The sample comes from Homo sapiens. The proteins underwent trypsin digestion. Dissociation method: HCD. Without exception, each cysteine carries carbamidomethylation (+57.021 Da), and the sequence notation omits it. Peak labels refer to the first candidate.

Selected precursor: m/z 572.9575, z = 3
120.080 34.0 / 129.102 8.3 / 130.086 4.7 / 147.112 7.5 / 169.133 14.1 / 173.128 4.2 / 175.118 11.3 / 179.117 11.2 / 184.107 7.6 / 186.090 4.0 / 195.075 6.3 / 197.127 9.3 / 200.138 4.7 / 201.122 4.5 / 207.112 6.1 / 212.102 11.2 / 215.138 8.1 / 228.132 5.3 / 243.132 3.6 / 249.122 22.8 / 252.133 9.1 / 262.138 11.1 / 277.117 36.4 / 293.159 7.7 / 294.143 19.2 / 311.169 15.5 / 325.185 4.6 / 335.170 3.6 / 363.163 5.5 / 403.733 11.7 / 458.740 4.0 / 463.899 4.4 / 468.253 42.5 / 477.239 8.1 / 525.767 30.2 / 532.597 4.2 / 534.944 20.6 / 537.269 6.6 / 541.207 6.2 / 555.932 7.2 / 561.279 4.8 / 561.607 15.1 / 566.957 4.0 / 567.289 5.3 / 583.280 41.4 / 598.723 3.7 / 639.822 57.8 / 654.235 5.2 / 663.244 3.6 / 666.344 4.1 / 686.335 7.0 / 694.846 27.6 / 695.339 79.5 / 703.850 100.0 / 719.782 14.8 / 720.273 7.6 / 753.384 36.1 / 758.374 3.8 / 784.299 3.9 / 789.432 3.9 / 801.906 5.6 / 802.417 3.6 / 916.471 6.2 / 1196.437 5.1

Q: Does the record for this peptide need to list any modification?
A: No, none to report.

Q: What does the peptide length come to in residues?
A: The peptide has 15 residues.

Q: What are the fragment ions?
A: y1+ = 175.12; y7++ = 403.73; y8++ = 468.25; y9++ = 525.77; y10++ = 583.28; y11++ = 639.82; y12++ = 703.85; y13++ = 753.38; y14++ = 801.91; y14+++ = 534.94; b2+ = 212.10; b3+ = 311.17; y7-NH3+ = 789.43; y12-H2O++ = 694.85; y12-NH3++ = 695.34; b2-NH3+ = 195.08; b3-H2O+ = 293.16; b3-NH3+ = 294.14; a2+ = 184.11; prec-H2O+++ = 566.96; internal PV-CO = 169.13; internal PV = 197.13; internal VQ-CO = 200.14; internal VQ = 228.13; internal TF = 249.12; internal PVQ = 325.19; F immonium = 120.08; prec-H2O+++ 13C = 567.29

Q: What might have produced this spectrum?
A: {"NPVQLDDEGGRTFLR": 0.99}